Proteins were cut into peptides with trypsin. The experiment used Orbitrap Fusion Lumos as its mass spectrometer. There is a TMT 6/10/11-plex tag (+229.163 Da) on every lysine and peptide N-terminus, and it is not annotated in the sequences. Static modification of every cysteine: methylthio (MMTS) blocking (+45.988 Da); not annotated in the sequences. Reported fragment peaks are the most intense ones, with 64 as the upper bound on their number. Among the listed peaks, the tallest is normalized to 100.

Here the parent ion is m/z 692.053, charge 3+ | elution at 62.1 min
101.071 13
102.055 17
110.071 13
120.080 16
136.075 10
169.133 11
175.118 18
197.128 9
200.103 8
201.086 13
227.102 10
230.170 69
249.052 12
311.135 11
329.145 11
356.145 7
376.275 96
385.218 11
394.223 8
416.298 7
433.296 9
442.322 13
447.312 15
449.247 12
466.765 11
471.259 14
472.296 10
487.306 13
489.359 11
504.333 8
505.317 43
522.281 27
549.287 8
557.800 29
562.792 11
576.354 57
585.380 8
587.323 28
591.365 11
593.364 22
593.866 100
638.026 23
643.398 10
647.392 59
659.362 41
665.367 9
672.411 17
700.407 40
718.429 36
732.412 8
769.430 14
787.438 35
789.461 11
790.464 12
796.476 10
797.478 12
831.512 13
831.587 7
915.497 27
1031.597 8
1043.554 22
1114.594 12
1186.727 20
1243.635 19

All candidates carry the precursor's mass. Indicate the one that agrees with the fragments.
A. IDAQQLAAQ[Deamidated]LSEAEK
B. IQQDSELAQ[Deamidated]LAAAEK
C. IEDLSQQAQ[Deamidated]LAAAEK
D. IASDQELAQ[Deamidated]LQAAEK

C fits best.

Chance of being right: 0.98
Peak assignments: [(101.071, "imm Q"), (102.055, "imm E"), (200.103, "internal QA"), (201.086, "internal AQ[Deamidated]"), (230.170, "intact tag"), (329.145, "internal QAQ[Deamidated]"), (376.275, "y1"), (472.296, "b2"), (487.306, "y2-H2O"), (505.317, "y2"), (576.354, "y3"), (587.323, "b3"), (647.392, "y4"), (672.411, "a4"), (700.407, "b4"), (718.429, "y5"), (769.430, "b5-H2O"), (787.438, "b5"), (831.512, "y6"), (915.497, "b6"), (1031.597, "y8"), (1043.554, "b7"), (1114.594, "b8"), (1243.635, "b9")]